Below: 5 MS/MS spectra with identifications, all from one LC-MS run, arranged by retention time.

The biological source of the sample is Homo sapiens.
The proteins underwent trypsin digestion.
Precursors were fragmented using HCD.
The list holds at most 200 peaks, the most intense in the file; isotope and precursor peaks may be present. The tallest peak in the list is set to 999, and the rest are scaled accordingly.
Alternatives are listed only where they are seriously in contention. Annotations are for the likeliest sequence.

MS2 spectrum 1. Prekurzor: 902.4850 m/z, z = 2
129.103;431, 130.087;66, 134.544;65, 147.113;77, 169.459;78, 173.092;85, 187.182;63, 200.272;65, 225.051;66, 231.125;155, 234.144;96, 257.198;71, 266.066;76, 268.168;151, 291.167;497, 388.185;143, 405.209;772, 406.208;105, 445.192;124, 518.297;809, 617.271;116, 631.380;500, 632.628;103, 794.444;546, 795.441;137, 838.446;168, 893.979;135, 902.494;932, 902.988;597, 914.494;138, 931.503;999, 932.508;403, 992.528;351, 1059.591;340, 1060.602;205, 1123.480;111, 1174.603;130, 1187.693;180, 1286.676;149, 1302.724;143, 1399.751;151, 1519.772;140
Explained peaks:
y1 +K 147.113
y2 +S 234.144
y3 +G 291.167
y4 +N 405.209
y5 +L 518.297
y6 +I 631.380
y7 +Y 794.444
y8 +H 931.503
y9 +K 1059.591
y10 +K 1187.693
y11 +D 1302.724
b2 +AT 173.092
b6 617.271
b11 1286.676
b12 +L 1399.751
y1-18 129.103
y1-17 130.087
y4-17 388.185
b3-18 268.168
b9-18 992.528
prec-17^2 893.979
int. KK 257.198
int. LSED 445.192
y4+i 406.208
y7+i 795.441
y8+i 932.508
y9+i 1060.602
Assignment: ATLSEDKKHYILNGSK, probability 0.99

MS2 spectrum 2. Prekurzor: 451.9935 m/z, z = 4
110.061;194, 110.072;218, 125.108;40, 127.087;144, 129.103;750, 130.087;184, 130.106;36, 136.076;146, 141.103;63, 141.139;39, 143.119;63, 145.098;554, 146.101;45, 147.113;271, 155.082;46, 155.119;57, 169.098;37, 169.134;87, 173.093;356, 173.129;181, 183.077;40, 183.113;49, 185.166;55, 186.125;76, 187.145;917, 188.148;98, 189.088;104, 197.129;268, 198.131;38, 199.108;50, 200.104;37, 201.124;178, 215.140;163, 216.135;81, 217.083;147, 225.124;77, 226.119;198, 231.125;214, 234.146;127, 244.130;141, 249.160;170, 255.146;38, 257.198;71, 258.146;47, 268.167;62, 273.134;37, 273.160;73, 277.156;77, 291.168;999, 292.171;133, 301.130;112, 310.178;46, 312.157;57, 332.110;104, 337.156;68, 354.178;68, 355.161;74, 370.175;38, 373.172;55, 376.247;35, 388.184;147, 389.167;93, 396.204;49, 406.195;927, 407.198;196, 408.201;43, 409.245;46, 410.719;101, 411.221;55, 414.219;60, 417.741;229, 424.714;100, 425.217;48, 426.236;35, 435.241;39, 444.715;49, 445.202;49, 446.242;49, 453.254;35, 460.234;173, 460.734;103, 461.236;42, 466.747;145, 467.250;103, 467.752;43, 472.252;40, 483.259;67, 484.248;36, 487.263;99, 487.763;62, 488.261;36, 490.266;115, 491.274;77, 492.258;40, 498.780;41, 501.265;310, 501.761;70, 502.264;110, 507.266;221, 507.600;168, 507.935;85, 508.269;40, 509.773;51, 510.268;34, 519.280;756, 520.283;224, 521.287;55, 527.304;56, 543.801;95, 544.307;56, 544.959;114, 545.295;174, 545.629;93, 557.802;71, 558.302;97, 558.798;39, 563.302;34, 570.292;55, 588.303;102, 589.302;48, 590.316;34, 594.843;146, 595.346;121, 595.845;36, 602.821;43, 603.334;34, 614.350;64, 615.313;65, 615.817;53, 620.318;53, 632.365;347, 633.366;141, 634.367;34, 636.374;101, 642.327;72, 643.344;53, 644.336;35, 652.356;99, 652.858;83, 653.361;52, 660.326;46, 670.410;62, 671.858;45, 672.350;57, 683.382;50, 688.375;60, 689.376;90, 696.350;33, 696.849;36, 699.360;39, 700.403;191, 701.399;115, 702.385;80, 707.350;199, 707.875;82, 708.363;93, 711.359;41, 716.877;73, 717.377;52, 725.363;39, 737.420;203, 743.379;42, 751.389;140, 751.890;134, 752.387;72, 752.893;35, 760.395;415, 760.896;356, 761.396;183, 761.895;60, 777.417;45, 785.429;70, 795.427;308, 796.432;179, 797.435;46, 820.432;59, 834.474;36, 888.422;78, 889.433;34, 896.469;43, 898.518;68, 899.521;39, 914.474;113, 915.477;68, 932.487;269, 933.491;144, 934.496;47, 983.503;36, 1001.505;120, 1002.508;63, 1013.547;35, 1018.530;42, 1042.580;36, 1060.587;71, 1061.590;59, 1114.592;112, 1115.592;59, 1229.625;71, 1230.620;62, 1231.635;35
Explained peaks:
y1 +K 147.113
y2 +S 234.146
y3 +G 291.168
y4 +N[Deamidated] 406.195
y5 +L 519.280
y6 +I 632.365
y7 +Y 795.427
y8 +H 932.487
y8^2 466.747
y9 +K 1060.587
y10^2 +K 594.843
y11^2 +D 652.356
y11^3 435.241
y12^2 +E 716.877
y13^2 +S 760.395
y13^3 507.266
y14^3 +L 544.959
b2 +AT 173.093
y1-18 129.103
y1-17 130.087
y2-18 216.135
y3-18 273.160
y4-18 388.184
y4-17 389.167
y5-18 501.265
y6-18 614.350
y7-18 777.417
y8-18 914.474
y9-18 1042.580
y12-18^2 707.875
y12-17^2 708.363
y13-18^2 751.389
b2-18 155.082
b3-18 268.167
a2 145.098
int. LS-28 173.129
int. LS-18 183.113
int. TL-28 187.145
int. SE-28 189.088
int. TL-18 197.129
int. LS 201.124
int. TL 215.140
int. SE 217.083
int. DK 244.130
int. YI-28 249.160
int. KK 257.198
int. HY-28 273.134
int. YI 277.156
int. HY 301.130
int. SED 332.110
int. EDK-18 355.161
int. EDK 373.172
int. HYI 414.219
immonium H 110.072
immonium Y 136.076
y1-18+i 130.106
a2+i 146.101
int. TL-28+i 188.148
int. TL-18+i 198.131
y3+i 292.171
y4+i 407.198
y4+2i 408.201
y8^2+i 467.250
y8^2+2i 467.752
y5-18+i 502.264
y13^3+i 507.600
y13^3+2i 507.935
y13^3+3i 508.269
y5+i 520.283
y5+2i 521.287
y14^3+i 545.295
y14^3+2i 545.629
y10^2+i 595.346
y10^2+2i 595.845
y6+i 633.366
y6+2i 634.367
y11^2+i 652.858
y11^2+2i 653.361
y12^2+i 717.377
y13-18^2+i 751.890
y13-18^2+2i 752.387
y13-18^2+3i 752.893
y13^2+i 760.896
y13^2+2i 761.396
y13^2+3i 761.895
y7+i 796.432
y7+2i 797.435
y8-18+i 915.477
y8+i 933.491
y8+2i 934.496
y9+i 1061.590
Assignment: ATLSEDKKHYILN[Deamidated]GSK, probability 0.99

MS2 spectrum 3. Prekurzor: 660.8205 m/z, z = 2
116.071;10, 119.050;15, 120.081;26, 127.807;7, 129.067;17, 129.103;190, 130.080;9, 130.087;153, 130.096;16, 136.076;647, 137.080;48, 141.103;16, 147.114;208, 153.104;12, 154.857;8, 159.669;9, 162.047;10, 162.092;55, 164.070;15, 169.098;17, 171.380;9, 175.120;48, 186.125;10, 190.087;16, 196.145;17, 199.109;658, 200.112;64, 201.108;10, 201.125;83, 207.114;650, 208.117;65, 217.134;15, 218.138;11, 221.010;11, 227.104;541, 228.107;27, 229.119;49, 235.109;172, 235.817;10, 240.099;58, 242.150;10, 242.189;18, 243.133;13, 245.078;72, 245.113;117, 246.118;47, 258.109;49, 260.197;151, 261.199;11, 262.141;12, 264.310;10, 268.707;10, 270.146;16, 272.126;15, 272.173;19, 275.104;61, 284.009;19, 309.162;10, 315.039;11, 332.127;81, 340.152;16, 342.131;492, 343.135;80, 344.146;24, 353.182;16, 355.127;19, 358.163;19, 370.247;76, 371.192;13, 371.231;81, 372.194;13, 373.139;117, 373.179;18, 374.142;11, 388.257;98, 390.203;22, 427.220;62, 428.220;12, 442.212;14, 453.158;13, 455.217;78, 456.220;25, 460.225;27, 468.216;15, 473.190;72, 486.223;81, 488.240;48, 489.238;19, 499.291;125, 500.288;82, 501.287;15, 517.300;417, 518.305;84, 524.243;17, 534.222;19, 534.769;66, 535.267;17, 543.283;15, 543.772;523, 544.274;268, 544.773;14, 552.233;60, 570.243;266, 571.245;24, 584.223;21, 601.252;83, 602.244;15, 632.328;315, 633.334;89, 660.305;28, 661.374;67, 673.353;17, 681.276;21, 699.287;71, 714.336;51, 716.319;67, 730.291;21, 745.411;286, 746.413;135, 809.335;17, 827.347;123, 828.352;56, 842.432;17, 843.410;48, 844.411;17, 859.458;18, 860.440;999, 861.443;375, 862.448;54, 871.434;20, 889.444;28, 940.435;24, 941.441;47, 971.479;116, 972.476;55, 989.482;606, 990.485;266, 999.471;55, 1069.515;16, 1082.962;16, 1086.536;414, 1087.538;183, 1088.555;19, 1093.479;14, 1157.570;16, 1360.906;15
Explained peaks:
y1 +K 147.114
y2 +I 260.197
y3 +Q 388.257
y4 +E 517.300
y5 +D 632.328
y6 +L 745.411
y7 +N[Deamidated] 860.440
y8 +E 989.482
y9 +P 1086.536
y9^2 543.772
y10 +A 1157.570
b2 +YA 235.109
y1-18 129.103
y1-17 130.087
y2-18 242.189
y3-18 370.247
y3-17 371.231
y4-18 499.291
y7-18 842.432
y7-17 843.410
y8-18 971.479
y9-17 1069.515
y9-18^2 534.769
a2 207.114
int. AP-28 141.103
int. AP 169.098
int. PE-28 199.109
int. N[Deamidated]L-28 201.125
int. PE 227.104
int. N[Deamidated]L 229.119
int. EQ-18 240.099
int. QI 242.150
int. EN[Deamidated] 245.078
int. EQ 258.109
int. EN[Deamidated]L-18 340.152
int. PEN[Deamidated] 342.131
int. N[Deamidated]LD 344.146
int. EQI-18 353.182
int. DEQ-18 355.127
int. EN[Deamidated]L 358.163
int. EQI 371.192
int. DEQ 373.139
int. PEN[Deamidated]L 455.217
int. EN[Deamidated]LD 473.190
int. LDEQ 486.223
int. PEN[Deamidated]LD 570.243
int. PEN[Deamidated]LDE 699.287
immonium Y 136.076
immonium Y+i 137.080
int. PE-28+i 200.112
a2+i 208.117
int. PE+i 228.107
y2+i 261.199
int. PEN[Deamidated]+i 343.135
int. DEQ+i 374.142
int. PEN[Deamidated]L+i 456.220
y4+i 518.305
y9-18^2+i 535.267
y9^2+i 544.274
y9^2+2i 544.773
int. PEN[Deamidated]LD+i 571.245
y5+i 633.334
y6+i 746.413
y7-17+i 844.411
y7+i 861.443
y7+2i 862.448
y8-18+i 972.476
y8+i 990.485
y9+i 1087.538
Assignment: YAPEN[Deamidated]LDEQIK, probability 0.99

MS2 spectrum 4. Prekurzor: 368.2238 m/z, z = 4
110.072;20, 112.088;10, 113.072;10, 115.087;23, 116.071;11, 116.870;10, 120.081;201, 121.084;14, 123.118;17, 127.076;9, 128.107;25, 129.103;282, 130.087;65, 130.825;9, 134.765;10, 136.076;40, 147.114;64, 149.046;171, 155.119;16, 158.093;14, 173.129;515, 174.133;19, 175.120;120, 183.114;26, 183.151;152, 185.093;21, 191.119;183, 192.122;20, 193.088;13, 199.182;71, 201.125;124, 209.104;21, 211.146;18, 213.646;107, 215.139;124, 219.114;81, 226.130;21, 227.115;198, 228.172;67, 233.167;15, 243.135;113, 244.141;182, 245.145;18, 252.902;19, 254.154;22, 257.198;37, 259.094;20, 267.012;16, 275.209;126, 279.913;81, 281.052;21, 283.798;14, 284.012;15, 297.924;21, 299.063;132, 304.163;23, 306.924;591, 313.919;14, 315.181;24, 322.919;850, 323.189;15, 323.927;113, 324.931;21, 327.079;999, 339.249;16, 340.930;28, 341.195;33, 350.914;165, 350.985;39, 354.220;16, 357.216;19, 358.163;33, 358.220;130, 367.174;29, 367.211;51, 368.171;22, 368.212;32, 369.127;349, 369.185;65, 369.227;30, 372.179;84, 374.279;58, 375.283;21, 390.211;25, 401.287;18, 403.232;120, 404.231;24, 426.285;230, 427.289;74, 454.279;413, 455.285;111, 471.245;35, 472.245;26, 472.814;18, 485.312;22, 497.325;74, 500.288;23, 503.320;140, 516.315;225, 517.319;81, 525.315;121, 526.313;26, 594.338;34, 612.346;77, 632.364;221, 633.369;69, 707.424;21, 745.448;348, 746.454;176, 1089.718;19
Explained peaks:
y1 +K 147.114
y2 +K 275.209
y3 +V 374.279
y4 +E 503.320
y5 +E 632.364
y6 +L 745.448
b2 +SR 244.141
b3 +P 341.195
b4 +I 454.279
b5 +A 525.315
b6 +S 612.346
y1-18 129.103
y1-17 130.087
y2-18 257.198
y4-18 485.312
y9-17^2 500.288
b2-18 226.130
b2-17 227.115
b5-18^2 254.154
b6-18 594.338
b7-18 707.424
a4 426.285
a5 497.325
int. EVK 357.216
int. EEV 358.163
int. LEE 372.179
int. LEEV 471.245
immonium R-17 112.088
b2+i 245.145
y3+i 375.283
a4+i 427.289
b4+i 455.285
b5+i 526.313
y5+i 633.369
y6+i 746.454
Assignment: SRPIASILEEVKK, probability 0.99

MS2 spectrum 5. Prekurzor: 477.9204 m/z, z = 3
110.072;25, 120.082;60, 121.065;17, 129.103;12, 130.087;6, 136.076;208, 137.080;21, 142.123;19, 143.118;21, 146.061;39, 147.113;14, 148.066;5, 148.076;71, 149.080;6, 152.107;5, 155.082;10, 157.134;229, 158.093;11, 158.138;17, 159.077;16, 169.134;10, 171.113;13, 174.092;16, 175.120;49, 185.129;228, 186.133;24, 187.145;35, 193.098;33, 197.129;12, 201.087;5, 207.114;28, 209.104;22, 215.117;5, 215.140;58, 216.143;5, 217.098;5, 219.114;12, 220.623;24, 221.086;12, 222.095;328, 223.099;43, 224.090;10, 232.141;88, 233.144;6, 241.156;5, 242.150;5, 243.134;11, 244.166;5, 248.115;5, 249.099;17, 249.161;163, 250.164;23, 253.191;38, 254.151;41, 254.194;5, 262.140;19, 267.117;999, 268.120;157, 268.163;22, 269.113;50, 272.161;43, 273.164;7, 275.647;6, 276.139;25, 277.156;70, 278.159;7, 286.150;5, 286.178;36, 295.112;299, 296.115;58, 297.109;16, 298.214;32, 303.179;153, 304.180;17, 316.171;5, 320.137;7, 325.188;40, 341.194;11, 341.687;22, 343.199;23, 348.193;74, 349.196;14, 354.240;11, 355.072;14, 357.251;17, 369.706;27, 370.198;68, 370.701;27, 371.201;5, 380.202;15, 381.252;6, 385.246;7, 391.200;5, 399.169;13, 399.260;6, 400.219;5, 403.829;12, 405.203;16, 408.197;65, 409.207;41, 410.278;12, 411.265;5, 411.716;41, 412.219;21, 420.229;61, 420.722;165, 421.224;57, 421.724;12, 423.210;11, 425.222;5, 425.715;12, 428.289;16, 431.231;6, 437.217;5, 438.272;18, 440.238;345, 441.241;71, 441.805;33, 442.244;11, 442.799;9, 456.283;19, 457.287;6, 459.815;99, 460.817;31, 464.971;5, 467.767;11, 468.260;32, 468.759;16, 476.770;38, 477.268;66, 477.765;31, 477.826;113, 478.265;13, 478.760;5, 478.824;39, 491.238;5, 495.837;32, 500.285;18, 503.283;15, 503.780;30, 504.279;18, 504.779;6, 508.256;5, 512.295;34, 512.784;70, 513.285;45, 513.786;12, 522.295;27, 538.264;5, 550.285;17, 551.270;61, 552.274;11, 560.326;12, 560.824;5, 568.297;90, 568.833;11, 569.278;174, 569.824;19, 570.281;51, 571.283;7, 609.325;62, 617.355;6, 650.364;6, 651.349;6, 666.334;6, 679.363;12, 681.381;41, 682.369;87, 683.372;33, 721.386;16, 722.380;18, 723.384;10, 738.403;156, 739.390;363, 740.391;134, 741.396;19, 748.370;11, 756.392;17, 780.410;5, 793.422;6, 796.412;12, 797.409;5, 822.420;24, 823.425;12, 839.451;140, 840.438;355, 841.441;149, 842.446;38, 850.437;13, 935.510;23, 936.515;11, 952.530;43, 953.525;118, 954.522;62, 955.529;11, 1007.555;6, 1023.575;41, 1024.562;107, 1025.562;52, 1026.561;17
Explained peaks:
y1 +R 175.120
y2 +G 232.141
y3 +A 303.179
y4 +H 440.238
y4^2 220.623
y5 +Q[Deamidated] 569.278
y6 +L 682.369
y6^2 341.687
y7 +G 739.390
y7^2 370.198
y8 +T 840.438
y8^2 420.722
y9 +L 953.525
y10 +A 1024.562
y10^2 512.784
b2 +MY 295.112
b3 +I 408.197
y1-17 158.093
y2-17 215.117
y3-17 286.150
y4-17 423.210
y8-18 822.420
y8-18^2 411.716
y9-18 935.510
y9-18^2 468.260
y10-18^2 503.780
y11-18^2 560.326
a2 267.117
a3 380.202
int. GL-28 143.118
int. IA-28 157.134
int. TG 159.077
int. GL 171.113
int. IA 185.129
int. LT-28 187.145
int. LT-18 197.129
int. HA 209.104
int. LT 215.140
int. LQ[Deamidated] 243.134
int. YI-28 249.161
int. LTG-18 254.151
int. LTG 272.161
int. YI 277.156
int. ALT 286.178
int. IAL 298.214
int. ALTG 343.199
int. YIA 348.193
int. LTGL 385.246
int. IALT 399.260
int. GLQ[Deamidated]H 437.217
immonium H 110.072
immonium Y 136.076
immonium Y+i 137.080
int. IA-28+i 158.138
int. IA+i 186.133
int. LT+i 216.143
y2+i 233.144
int. YI-28+i 250.164
a2+i 268.120
int. LTG+i 273.164
int. YI+i 278.159
b2+i 296.115
y3+i 304.180
int. YIA+i 349.196
y7^2+i 370.701
y7^2+2i 371.201
y8-18^2+i 412.219
y8^2+i 421.224
y8^2+2i 421.724
y4+i 441.241
y4+2i 442.244
y9-18^2+i 468.759
y10-18^2+i 504.279
y10-18^2+2i 504.779
y10^2+i 513.285
y10^2+2i 513.786
y11-18^2+i 560.824
y5+i 570.281
y5+2i 571.283
y6+i 683.372
y7+i 740.391
y7+2i 741.396
y8-18+i 823.425
y8+i 841.441
y8+2i 842.446
y9-18+i 936.515
y9+i 954.522
y9+2i 955.529
y10+i 1025.562
y10+2i 1026.561
Assignment: MYIALTGLQ[Deamidated]HAGR, probability 0.99